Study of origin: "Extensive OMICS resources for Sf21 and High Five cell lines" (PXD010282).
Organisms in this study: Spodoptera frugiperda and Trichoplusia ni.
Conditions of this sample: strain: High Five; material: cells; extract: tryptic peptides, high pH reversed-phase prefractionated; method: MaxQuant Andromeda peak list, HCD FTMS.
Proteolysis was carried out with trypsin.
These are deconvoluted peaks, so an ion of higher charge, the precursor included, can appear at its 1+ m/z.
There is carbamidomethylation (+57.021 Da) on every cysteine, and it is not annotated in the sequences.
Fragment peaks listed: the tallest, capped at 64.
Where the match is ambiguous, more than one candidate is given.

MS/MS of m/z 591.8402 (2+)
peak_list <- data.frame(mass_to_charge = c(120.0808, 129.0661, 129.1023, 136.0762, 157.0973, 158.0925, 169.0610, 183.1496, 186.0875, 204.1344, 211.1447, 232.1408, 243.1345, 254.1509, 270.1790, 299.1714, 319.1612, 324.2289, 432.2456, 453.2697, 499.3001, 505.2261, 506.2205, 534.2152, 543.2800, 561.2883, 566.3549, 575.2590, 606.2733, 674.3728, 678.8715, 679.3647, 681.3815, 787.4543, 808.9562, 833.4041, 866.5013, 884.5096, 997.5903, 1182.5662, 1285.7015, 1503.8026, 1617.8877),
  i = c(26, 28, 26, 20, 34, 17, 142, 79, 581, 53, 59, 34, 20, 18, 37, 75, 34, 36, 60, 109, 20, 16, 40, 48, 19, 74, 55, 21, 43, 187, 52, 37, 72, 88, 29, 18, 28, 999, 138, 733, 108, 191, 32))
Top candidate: GQLPILEIDGK, almost certain
Formula: C53H91N13O17; Monoisotopic mass: 1181.6656 Da; Share of listed intensity explained: 65%; Cleavages seen: 8 of 10; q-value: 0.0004; Taxon: Trichoplusia ni; Observed mass: 1181.666 Da; Peptide ends: one end was not made by the enzyme; Order not shown by the fragments: G1-Q2, G10-K11
Marked peaks:
- 204.1344: y2
- 319.1612: y3
- 432.2456: y4
- 561.2883: y5
- 674.3728: y6
- 787.4543: y7
- 884.5096: y8
- 997.5903: y9
- 499.3001: y9²⁺
- 186.0875: b2
- 299.1714: b3
- 129.1023: y1-H2O
- 543.2800: y5-H2O
- 866.5013: y8-H2O
- 169.0610: b2-NH3
- 158.0925: a2
- 183.1496: int LP-CO
- 211.1447: int LP
- 243.1345: int LE
- 324.2289: int LPI
- 453.2697: int PILE
- 566.3549: int PILEI
- 681.3815: int PILEID